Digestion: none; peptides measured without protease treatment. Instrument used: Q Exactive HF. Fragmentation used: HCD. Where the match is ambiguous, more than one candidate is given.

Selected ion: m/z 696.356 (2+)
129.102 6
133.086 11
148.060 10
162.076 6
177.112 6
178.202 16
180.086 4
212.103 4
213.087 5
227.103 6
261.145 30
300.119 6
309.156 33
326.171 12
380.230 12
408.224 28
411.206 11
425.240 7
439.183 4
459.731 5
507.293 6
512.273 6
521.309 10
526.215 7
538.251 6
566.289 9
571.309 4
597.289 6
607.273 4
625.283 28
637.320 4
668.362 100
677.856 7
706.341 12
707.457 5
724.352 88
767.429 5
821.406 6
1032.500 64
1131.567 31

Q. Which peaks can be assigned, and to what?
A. y1 (148.060), y2 (261.145), y5 (571.309), y6 (668.362), y7 (767.429), b3 (300.119), b5 (526.215), b6 (625.283), b7 (724.352), b8 (821.406), b10 (1032.500), b11 (1131.567), b6-H2O (607.273), b7-H2O (706.341), a6 (597.289), internal PN (212.103), internal PD (213.087), internal PE (227.103), internal PPN (309.156), internal PEV (326.171), internal VPPN (408.224), internal PEVV (425.240), internal PDPE (439.183), internal PPNVL (521.309), internal PDPEV (538.251), internal PDPEVV (637.320)

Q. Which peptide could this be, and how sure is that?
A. SPDPEVVPPNVLE - 99%